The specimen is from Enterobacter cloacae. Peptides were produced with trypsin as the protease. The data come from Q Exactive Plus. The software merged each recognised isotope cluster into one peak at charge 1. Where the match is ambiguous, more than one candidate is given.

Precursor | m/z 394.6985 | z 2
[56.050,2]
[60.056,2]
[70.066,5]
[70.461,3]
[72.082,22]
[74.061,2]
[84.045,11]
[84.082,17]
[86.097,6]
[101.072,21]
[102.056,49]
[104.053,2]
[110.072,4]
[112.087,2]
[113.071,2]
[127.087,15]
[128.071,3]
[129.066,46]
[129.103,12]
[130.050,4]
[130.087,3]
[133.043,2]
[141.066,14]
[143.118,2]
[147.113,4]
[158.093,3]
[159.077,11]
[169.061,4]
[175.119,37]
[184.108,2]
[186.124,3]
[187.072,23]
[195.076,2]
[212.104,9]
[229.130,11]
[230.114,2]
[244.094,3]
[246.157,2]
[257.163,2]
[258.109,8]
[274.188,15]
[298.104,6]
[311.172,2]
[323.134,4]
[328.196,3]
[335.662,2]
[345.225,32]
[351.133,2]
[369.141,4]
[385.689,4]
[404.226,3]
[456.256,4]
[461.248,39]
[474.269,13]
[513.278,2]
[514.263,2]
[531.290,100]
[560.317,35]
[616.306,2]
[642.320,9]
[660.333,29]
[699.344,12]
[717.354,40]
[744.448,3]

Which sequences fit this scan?
AGEGEAVR, 99%

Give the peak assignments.
y1	175.119
y2	274.188
y3	345.225
y4	474.269
y5	531.290
y6	660.333
y7	717.354
b2	129.066
b3	258.109
y1-NH3	158.093
y2-NH3	257.163
y3-NH3	328.196
y4-H2O	456.256
y5-H2O	513.278
y5-NH3	514.263
y6-H2O	642.320
y7-H2O	699.344
a2	101.072
a3	230.114
int(GE-CO)	159.077
int(GE-H2O)	169.061
int(GE)	187.072
int(GEG)	244.094
imm(V)	72.082
imm(E-H2O)	84.045
imm(E)	102.056
imm(R-NH3)	112.087

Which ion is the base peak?
m/z 531.290 is assigned as y5, that is, the last 5 residues (GEAVR), charge 1+.